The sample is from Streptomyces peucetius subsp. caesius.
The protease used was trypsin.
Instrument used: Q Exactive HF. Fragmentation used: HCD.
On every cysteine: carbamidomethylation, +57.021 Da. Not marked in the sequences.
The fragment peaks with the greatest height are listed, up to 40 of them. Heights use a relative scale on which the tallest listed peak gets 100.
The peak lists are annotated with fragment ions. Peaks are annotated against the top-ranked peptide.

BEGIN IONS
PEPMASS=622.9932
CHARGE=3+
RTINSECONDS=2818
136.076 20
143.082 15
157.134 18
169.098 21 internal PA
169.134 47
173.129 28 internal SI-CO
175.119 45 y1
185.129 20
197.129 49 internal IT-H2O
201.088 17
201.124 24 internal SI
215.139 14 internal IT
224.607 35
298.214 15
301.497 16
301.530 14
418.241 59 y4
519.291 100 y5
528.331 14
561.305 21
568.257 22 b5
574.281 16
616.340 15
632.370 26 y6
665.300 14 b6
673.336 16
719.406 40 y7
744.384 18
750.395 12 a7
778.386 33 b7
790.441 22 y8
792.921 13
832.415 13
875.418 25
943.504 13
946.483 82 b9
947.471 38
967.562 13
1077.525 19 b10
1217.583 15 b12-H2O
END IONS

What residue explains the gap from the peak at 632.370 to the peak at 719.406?
The observed gap, 87.036, agrees with the residue mass of serine (S), 87.032.

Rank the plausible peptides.
AMVEHPIPAMASITGSVR
Reliability: secure

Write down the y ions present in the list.
y1, y4, y5, y6, y7 and y8.

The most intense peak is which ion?
The peak at m/z 519.291 belongs to y5, i.e. the last 5 residues (TGSVR), charge 1+.

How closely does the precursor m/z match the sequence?
The calculated m/z is 622.9903, so the error is +4.6 ppm.

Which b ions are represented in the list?
b5, b6, b7, b9 and b10.